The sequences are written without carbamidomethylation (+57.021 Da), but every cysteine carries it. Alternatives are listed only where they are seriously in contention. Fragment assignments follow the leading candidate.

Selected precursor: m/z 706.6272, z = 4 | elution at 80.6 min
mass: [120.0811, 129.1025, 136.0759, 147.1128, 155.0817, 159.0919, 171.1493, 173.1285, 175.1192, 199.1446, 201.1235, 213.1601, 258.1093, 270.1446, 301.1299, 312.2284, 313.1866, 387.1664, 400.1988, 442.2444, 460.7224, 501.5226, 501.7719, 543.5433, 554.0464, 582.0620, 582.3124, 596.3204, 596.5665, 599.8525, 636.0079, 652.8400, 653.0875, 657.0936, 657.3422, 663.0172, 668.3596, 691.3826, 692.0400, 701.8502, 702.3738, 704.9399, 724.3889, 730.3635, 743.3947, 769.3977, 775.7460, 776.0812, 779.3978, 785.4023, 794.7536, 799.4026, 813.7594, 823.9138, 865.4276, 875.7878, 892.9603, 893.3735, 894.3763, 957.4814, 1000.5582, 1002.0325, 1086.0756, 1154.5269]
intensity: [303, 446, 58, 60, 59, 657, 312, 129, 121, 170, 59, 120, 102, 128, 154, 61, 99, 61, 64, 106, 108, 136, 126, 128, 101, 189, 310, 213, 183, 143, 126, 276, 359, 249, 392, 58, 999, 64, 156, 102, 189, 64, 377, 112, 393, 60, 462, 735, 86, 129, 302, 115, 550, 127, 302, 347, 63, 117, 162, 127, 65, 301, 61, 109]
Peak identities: 175.1192 = y(1) +R, 636.0079 = y(18)³⁺, 1002.0325 = y(19)²⁺ +P, 668.3596 = y(19)³⁺, 692.0400 = y(20)³⁺ +A, 1086.0756 = y(21)²⁺ +P, 724.3889 = y(21)³⁺, 743.3947 = y(22)³⁺ +G, 775.7460 = y(23)³⁺ +P, 794.7536 = y(24)³⁺ +G, 813.7594 = y(25)³⁺ +G, 875.7878 = y(26)³⁺ +W, 657.0936 = y(26)⁴⁺, 199.1446 = b(2) +VV, 442.2444 = b(4) +WG, 596.3204 = b(6) +GP, 171.1493 = a(2), 702.3738 = parent-NH3⁴⁺, 155.0817 = internal GP, 258.1093 = internal DAA, 301.1299 = internal WGG, 313.1866 = internal AVAA, 400.1988 = internal VWGG, 159.0919 = W immonium, 657.3422 = y(26)⁴⁺ iso1, 776.0812 = y(23)³⁺ iso1
Candidate peptides: {"VVWGGPGPAPPDAALCTSPRPRPAVAAR": 0.90}
Monoisotopic mass: 2822.4762 Da
Matched intensity: 59%
Bonds covered: 10 of 27
From protein: Protein Shroom1 (SHROOM1, Q2M3G4)
Residues: 65-92
Precursor neutral mass: 2822.480 Da

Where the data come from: Biological source: Homo sapiens. The sample: strain: K562; material: cytoplasmic fraction; extract: total protein; method: nanoLC-MS/MS Q Exactive Plus, data-dependent; fraction: unfractionated. Proteins were digested with trypsin. The technique used to fragment the peptides was HCD.